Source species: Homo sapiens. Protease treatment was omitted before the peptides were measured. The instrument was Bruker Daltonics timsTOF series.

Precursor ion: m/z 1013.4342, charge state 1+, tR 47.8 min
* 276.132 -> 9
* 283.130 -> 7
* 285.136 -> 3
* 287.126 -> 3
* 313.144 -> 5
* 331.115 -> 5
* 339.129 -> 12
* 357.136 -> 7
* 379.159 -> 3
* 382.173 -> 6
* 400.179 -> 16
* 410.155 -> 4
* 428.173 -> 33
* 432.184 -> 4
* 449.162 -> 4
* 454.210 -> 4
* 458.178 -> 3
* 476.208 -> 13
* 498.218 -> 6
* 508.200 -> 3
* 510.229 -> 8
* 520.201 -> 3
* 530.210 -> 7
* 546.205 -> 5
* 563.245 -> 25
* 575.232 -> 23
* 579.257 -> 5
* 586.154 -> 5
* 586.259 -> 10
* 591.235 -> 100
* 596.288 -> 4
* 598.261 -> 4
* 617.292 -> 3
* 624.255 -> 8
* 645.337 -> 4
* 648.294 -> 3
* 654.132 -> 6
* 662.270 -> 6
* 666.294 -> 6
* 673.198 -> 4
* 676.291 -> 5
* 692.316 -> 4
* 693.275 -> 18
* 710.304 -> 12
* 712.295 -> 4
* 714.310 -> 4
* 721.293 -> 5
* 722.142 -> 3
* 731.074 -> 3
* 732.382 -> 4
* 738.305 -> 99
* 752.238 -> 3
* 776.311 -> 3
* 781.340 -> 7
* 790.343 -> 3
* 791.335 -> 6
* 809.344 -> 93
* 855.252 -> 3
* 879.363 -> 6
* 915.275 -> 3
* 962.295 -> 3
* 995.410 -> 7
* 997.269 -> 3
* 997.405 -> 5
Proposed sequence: DPSGAYFAW, 0.95
Molecular formula: C49H60N10O14
Theoretical neutral mass: 1012.4290 Da
Error: -2.1 ppm
Matched intensity: 67%
Bonds covered: 6 of 8
Protein: Proteasome subunit alpha type-2 (PSMA2, P25787)
Position in protein: 150-158
Protein's organism: Homo sapiens
Residues whose order the peaks leave open: D1-S3
Fragment assignments: y2 at 276.132; y4 at 586.259; y6 at 714.310; b4 at 357.136; b5 at 428.173; b6 at 591.235; b7 at 738.305; b8 at 809.344; b4-H2O at 339.129; b8-H2O at 791.335; a5 at 400.179; a6 at 563.245; a7 at 710.304; a8 at 781.340; precursor-H2O at 995.410; PSGA internal at 313.144; SGAY internal at 379.159; AYF internal at 382.173; PSGAY internal at 476.208